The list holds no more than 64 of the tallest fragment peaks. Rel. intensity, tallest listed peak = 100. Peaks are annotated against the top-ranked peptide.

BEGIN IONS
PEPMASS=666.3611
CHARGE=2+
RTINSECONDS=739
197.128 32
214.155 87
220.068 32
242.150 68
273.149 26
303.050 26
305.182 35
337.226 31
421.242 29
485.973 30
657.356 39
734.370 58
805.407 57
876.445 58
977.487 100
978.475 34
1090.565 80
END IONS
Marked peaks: a2 at 214.16; b2 at 242.15; y3 at 305.18; b3-H2O at 337.23; p-H2O(2+) at 657.36; y8 at 734.37; y9 at 805.41; y10 at 876.45; y11 at 977.49; y12 at 1090.57
Match: QIITAASDGAVASK, probable, 90%
Formula: C56H98N16O21
Theoretical neutral mass: 1330.7092 Da
Error: -1.2 ppm
Explained intensity: 74%
Cleavages seen: 6 of 13
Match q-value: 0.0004
Taxon: Eubacterium maltosivorans
Neutral mass: 1330.708 Da
Residues the ladder does not order: Q1-I2, S7-V11, A12-K14

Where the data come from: The sample analysed here came from Eubacterium maltosivorans. The proteins had been digested by trypsin. Instrument = Orbitrap Exploris 480; fragmentation = HCD.